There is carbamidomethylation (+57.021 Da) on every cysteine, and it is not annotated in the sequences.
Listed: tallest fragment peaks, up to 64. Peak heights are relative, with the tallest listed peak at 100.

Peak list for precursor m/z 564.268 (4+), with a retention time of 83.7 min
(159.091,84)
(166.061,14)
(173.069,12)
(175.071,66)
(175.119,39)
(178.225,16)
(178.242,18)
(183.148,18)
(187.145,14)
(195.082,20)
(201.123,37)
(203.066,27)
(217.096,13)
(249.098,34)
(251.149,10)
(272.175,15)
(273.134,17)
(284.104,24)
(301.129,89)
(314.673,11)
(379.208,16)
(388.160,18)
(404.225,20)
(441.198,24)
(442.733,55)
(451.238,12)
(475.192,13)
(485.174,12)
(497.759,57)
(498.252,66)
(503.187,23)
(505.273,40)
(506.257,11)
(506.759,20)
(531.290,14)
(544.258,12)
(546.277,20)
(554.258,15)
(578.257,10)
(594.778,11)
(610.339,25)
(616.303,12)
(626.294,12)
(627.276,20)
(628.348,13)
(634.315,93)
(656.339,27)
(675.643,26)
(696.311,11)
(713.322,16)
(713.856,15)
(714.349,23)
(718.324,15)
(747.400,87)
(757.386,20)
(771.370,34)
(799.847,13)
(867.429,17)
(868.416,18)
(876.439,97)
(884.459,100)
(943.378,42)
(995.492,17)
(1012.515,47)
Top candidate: DSYHPLDDWIQHIETTQR (prob. 0.99)
Elemental formula: C99H144N28O33 | Calculated monoisotopic mass: 2253.0451 Da | Intensity explained: 72% | Bond coverage: 12 of 17 | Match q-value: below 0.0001
Annotated peaks:
(159.091,84) = imm(W)
(166.061,14) = ?
(173.069,12) = ?
(175.071,66) = a2+
(175.119,39) = y1+
(178.225,16) = ?
(178.242,18) = ?
(183.148,18) = ?
(187.145,14) = ?
(195.082,20) = ?
(201.123,37) = ?
(203.066,27) = b2+
(217.096,13) = ?
(249.098,34) = ?
(251.149,10) = int. HI
(272.175,15) = ?
(273.134,17) = int. YH-CO
(284.104,24) = ?
(301.129,89) = int. YH
(314.673,11) = ?
(379.208,16) = int. IQH
(388.160,18) = int. SYH
(404.225,20) = y3+
(441.198,24) = int. PLDD
(442.733,55) = y7++
(451.238,12) = ?
(475.192,13) = a4+
(485.174,12) = b4-H2O+
(497.759,57) = y8-H2O++
(498.252,66) = y8-NH3++
(503.187,23) = b4+
(505.273,40) = y4+
(506.257,11) = ?
(506.759,20) = y8++
(531.290,14) = ?
(544.258,12) = ?
(546.277,20) = ?
(554.258,15) = ?
(578.257,10) = ?
(594.778,11) = ?
(610.339,25) = ?
(616.303,12) = y5-H2O+
(626.294,12) = ?
(627.276,20) = int. PLDDW
(628.348,13) = ?
(634.315,93) = y5+
(656.339,27) = y10++
(675.643,26) = ?
(696.311,11) = ?
(713.322,16) = b6+
(713.856,15) = y11++
(714.349,23) = ?
(718.324,15) = ?
(747.400,87) = y6+
(757.386,20) = ?
(771.370,34) = y12++
(799.847,13) = ?
(867.429,17) = y7-NH3+
(868.416,18) = ?
(876.439,97) = y14++
(884.459,100) = y7+
(943.378,42) = b8+
(995.492,17) = y8-NH3+
(1012.515,47) = y8+

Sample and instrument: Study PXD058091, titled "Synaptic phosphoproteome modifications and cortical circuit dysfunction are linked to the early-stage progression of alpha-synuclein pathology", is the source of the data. The sample was obtained from Mus musculus. Conditions of this sample: strain: C57; material: sensorimotor cortex homogenate; treatment: alpha-synuclein preformed fibrils; time: 3 months post-injection; extract: phosphopeptide enrichment (PolyMAC). Enzymatic digestion was performed using trypsin. Spectra were acquired by HCD fragmentation; the instrument was Orbitrap Fusion Lumos.